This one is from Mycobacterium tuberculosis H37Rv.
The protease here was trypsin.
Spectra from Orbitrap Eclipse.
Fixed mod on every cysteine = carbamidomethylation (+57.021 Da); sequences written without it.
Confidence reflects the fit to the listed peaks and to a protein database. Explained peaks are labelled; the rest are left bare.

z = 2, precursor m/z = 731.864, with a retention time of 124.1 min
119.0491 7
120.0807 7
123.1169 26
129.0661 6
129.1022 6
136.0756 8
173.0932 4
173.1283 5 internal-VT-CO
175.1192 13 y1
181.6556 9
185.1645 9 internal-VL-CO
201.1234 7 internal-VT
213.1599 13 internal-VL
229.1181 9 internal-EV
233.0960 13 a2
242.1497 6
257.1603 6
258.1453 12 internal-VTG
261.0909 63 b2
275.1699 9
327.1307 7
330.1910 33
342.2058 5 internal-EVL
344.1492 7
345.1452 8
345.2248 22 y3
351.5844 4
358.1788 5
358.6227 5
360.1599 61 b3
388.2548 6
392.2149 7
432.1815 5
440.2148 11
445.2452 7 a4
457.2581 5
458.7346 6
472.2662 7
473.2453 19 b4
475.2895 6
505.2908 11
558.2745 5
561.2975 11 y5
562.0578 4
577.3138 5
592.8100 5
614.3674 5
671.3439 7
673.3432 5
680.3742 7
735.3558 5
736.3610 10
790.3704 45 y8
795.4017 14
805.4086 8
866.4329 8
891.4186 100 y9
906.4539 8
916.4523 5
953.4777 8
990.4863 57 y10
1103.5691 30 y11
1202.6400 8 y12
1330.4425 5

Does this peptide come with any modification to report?
Negative.

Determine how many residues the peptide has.
14 residues in total.

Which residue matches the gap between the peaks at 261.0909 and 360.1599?
The separation is 99.0690, consistent with valine (V) at residue mass 99.0684.

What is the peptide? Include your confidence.
MEVLVTGGDTDLGR 0.99

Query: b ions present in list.
b2, b3 and b4.

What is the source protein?
Putative oxidoreductase Rv1856c (Rv1856c, P9WGQ1), residues 1 to 14.

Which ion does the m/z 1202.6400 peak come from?
The peak at m/z 1202.6400 is the ion y12, which here means the last 12 residues (VLVTGGDTDLGR), charge 1+.

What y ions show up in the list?
y1, y3, y5, y8, y9, y10, y11 and y12.